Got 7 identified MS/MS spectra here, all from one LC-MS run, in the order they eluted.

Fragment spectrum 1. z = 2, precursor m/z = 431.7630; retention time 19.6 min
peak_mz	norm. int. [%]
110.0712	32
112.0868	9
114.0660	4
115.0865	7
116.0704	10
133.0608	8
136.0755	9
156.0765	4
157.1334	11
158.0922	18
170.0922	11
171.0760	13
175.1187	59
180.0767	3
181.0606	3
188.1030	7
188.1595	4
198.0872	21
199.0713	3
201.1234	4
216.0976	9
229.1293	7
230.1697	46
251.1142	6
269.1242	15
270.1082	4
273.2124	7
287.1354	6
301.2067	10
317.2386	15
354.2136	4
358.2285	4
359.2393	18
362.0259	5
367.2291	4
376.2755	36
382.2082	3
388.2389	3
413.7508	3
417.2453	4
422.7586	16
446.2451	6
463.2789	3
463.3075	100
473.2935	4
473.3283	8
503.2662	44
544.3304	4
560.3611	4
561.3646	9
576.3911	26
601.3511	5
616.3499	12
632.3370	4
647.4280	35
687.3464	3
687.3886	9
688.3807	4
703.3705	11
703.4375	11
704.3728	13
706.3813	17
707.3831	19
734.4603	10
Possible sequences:
1. AGSAISK(+229.16) (0.99)
Formula: C34[13C]4H68N9[15N]O12
Calculated monoisotopic mass: 861.5123 Da
Error: -1.0 ppm
Bond coverage: 5 of 6
Residues whose order the peaks leave open: A1-G2
What each peak is:
a3: 188.1030
b3-H2O: 198.0872
b3: 216.0976
intact tag: 230.1697
b4-H2O: 269.1242
b4: 287.1354
y1: 376.2755
b5-H2O: 382.2082
precursor-H2O²⁺: 422.7586
y2: 463.3075
y3: 576.3911
y4: 647.4280
y5: 734.4603

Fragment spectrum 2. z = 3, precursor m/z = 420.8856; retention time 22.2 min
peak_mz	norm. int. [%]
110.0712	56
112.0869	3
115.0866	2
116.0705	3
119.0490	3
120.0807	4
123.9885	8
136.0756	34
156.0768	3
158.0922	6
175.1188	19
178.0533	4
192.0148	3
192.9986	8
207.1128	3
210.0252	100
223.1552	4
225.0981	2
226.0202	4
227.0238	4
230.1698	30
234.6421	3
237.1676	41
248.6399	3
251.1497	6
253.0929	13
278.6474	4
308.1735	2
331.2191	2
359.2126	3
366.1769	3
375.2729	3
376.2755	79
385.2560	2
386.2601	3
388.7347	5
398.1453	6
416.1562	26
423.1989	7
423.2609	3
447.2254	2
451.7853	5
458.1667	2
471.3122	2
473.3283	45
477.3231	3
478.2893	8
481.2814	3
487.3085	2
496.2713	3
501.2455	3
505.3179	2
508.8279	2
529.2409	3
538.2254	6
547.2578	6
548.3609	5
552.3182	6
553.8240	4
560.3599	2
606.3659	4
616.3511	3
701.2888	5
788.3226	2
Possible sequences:
1. YDHLGDSPK(+229.16) (0.98)
Formula: C53[13C]4H86N13[15N]O18
Calculated monoisotopic mass: 1259.6349 Da
Error: +0.1 ppm
Bond coverage: 5 of 8
Residues whose order the peaks leave open: Y1-H3, G5-D6
What each peak is:
imm(H): 110.0712
imm(Y): 136.0756
int HL-CO: 223.1552
int DH-CO: 225.0981
intact tag: 230.1698
y2²⁺: 237.1676
int HL: 251.1497
int DH: 253.0929
int HLG: 308.1735
int DHL: 366.1769
y1: 376.2755
b3-H2O: 398.1453
b3: 416.1562
int DHLG: 423.1989
y2: 473.3283
a4: 501.2455
b4: 529.2409
y3: 560.3599
b6: 701.2888
b7: 788.3226

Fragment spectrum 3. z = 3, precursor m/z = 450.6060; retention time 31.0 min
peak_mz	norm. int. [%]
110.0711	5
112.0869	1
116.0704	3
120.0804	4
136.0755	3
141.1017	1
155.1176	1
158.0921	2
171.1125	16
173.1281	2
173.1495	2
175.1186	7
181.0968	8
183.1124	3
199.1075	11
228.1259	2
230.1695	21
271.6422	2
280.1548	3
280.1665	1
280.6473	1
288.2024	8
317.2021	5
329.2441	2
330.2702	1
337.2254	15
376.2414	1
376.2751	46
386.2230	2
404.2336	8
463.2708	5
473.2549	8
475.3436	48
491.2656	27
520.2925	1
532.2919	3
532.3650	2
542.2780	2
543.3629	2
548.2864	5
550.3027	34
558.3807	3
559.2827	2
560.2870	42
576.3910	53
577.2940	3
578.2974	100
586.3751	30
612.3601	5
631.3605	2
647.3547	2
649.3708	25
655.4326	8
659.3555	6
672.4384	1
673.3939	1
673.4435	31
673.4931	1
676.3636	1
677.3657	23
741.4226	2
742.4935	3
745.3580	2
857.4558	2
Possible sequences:
1. (+229.16)-SSSSVPTVK(+229.16) (0.99)
Formula: C53[13C]8H106N12[15N]2O19
Calculated monoisotopic mass: 1348.7968 Da
Error: -0.4 ppm
Bond coverage: 8 of 8
Residues whose order the peaks leave open: none
What each peak is:
int PT-CO: 171.1125
int PT-H2O: 181.0968
int PT: 199.1075
intact tag: 230.1695
b1: 317.2021
y4²⁺: 337.2254
a2: 376.2414
y1: 376.2751
b2-H2O: 386.2230
b2: 404.2336
a3: 463.2708
b3-H2O: 473.2549
y2: 475.3436
b3: 491.2656
a4: 550.3027
y3-H2O: 558.3807
b4-H2O: 560.2870
y3: 576.3910
b4: 578.2974
a5: 649.3708
y4-H2O: 655.4326
b5-H2O: 659.3555
y4: 673.4435
b5: 677.3657
b7-H2O: 857.4558

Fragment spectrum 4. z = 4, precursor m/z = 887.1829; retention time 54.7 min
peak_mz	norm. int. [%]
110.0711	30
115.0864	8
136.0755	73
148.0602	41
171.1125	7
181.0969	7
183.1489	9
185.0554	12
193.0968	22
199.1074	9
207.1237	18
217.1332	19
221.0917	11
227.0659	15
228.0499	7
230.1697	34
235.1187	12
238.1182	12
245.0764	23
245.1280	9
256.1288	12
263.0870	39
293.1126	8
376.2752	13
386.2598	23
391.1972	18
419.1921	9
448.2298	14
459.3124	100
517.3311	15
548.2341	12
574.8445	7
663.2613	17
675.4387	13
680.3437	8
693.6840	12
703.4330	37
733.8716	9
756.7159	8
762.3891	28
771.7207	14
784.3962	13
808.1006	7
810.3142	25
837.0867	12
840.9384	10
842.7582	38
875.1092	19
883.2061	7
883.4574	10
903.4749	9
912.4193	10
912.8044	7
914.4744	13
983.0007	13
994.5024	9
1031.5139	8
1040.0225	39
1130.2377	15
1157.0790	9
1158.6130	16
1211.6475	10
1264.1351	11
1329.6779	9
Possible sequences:
1. TK(+229.16)PFPWGDGNHTLFHNPHVNPLPTGYEDE (0.99)
Formula: C160[13C]4H230N41[15N]O47
Calculated monoisotopic mass: 3544.7003 Da
Error: +0.6 ppm
Bond coverage: 16 of 28
Residues whose order the peaks leave open: T1-K2, P3-F4, P5-D8, G9-N10, P17-H18, V19-N20, P23-E27
What each peak is:
imm(H): 110.0711
imm(Y): 136.0755
y1: 148.0602
int PT-CO: 171.1125
int PT-H2O: 181.0969
int GY-CO: 193.0968
int PT: 199.1074
int PH-CO: 207.1237
int PF-CO: 217.1332
int GY: 221.0917
intact tag: 230.1697
int PH: 235.1187
int PTG-H2O: 238.1182
y2-H2O: 245.0764
int PF: 245.1280
int PTG: 256.1288
y2: 263.0870
int YE: 293.1126
int PTGY: 419.1921
int NPHV: 448.2298
b2: 459.3124
int PTGYE: 548.2341
int PTGYED: 663.2613
a4: 675.4387
b16³⁺: 693.6840
b4: 703.4330
b11²⁺: 733.8716
b18³⁺: 771.7207
b12²⁺: 784.3962
y7: 810.3142
b13²⁺: 840.9384
b20³⁺: 842.7582
b21³⁺: 875.1092
b22³⁺: 912.8044
b14²⁺: 914.4744
b15²⁺: 983.0007
b16-NH3²⁺: 1031.5139
b16²⁺: 1040.0225
b18²⁺: 1157.0790
b8: 1158.6130
b10: 1329.6779

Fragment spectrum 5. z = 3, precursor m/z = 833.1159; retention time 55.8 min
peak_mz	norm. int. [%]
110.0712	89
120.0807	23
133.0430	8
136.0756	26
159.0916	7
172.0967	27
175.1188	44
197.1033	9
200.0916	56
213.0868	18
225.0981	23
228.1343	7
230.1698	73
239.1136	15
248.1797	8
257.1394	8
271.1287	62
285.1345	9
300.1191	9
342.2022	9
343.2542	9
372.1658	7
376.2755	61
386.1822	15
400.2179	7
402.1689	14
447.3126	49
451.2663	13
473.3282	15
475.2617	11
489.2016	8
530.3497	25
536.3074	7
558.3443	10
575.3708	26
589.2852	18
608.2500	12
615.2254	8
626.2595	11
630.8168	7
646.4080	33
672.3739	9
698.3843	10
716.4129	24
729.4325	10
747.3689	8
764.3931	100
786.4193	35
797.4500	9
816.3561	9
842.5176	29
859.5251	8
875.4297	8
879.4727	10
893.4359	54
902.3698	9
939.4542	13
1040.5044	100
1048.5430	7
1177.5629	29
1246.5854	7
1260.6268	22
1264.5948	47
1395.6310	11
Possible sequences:
1. LVGQGATAVLLDVPDSEGEAQAK(+229.16) (0.90)
Formula: C105[13C]4H182N27[15N]O38
Calculated monoisotopic mass: 2496.3274 Da
Error: -0.6 ppm
Bond coverage: 8 of 22
Residues whose order the peaks leave open: L1-A8, L10-V13, P14-D15, S16-E19
What each peak is:
intact tag: 230.1698
y1: 376.2755
y2: 447.3126
y3-NH3: 558.3443
y3: 575.3708
y10²⁺: 630.8168
y4: 646.4080
b8: 698.3843
b9: 797.4500
y8: 1048.5430
y10: 1260.6268

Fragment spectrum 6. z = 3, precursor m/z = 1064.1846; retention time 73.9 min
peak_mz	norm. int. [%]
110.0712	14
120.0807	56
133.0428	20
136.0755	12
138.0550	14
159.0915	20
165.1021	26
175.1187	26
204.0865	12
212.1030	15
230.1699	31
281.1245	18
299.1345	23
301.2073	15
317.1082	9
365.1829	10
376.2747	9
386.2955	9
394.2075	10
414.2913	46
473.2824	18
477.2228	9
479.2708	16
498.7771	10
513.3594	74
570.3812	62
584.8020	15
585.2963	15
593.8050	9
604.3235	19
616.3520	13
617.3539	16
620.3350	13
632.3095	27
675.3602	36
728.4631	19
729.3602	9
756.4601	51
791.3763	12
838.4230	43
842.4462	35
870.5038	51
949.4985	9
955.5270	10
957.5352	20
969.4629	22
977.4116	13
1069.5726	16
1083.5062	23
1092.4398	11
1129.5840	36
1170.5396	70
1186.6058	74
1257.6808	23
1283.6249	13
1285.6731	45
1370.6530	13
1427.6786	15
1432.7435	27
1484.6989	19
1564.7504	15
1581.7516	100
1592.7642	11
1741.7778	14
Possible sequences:
1. (+229.16)-ALVGWNSGDGVFC(+57.02)P(+15.99)GGSISNMYAMNLAR with an M+1 precursor (0.90)
Formula: C135[13C]4H214N37[15N]O42S3
Calculated monoisotopic mass: 3188.5045 Da
Bond coverage: 24 of 27
Residues whose order the peaks leave open: G8-D9, N25-A27
What each peak is:
imm(F): 120.0807
imm(C(cam)): 133.0428
imm(Y): 136.0755
imm(W): 159.0915
y1: 175.1187
intact tag: 230.1699
b1: 301.2073
int SGDG: 317.1082
a2: 386.2955
b2: 414.2913
y4: 473.2824
b3: 513.3594
b4: 570.3812
y5: 604.3235
y6: 675.3602
a5: 728.4631
b5: 756.4601
y7: 838.4230
b6: 870.5038
b7: 957.5352
y8: 969.4629
y9: 1083.5062
b9: 1129.5840
y10: 1170.5396
b10: 1186.6058
a11: 1257.6808
y11: 1283.6249
b11: 1285.6731
y12: 1370.6530
y13: 1427.6786
b12: 1432.7435
y14: 1484.6989
b13: 1592.7642

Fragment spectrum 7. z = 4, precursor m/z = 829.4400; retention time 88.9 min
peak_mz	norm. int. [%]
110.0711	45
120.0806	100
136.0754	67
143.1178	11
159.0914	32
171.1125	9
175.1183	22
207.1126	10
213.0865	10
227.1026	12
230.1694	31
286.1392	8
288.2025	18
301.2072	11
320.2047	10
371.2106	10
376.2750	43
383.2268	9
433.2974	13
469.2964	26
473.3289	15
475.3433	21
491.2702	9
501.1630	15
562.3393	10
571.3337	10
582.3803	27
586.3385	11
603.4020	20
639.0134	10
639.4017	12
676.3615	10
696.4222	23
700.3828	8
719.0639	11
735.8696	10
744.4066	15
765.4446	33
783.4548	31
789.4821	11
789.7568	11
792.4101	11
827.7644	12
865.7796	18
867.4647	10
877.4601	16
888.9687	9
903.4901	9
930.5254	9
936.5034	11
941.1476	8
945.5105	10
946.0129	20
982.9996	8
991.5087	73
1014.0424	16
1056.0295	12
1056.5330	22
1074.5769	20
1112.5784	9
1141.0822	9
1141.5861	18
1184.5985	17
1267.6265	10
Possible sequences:
1. (+229.16)-APALGGSFSGLEPM(+15.99)GLLWAMEPERPLWR with an M+1 precursor (0.85)
Formula: C149[13C]4H234N37[15N]O40S2
Calculated monoisotopic mass: 3312.6991 Da
Bond coverage: 13 of 27
Residues whose order the peaks leave open: P2-A3, S9-G10, L11-M14, G15-L16, W18-R24, P25-W27
What each peak is:
imm(F): 120.0806
imm(W): 159.0914
y1: 175.1183
intact tag: 230.1694
b1: 301.2072
b3: 469.2964
y4: 571.3337
b4: 582.3803
b5: 639.4017
b6: 696.4222
y11²⁺: 735.8696
b7-H2O: 765.4446
b7: 783.4548
y12²⁺: 792.4101
y14²⁺: 877.4601
b8: 930.5254
y7-NH3: 936.5034
b10: 1074.5769
y10-NH3: 1267.6265

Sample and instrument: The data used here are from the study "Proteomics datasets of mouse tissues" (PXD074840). The sample was obtained from Mus musculus. Tissue lysis in RIPA, acetone precipitation, trypsin digestion, TMT11plex labelling, ZIC-HILIC glycopeptide enrichment; Vanquish Neo nanoLC, Orbitrap Exploris 240, DDA stepped HCD. Proteins were subjected to digestion with trypsin. The mass spectrometer used was Orbitrap Exploris 240, with HCD as the fragmentation method.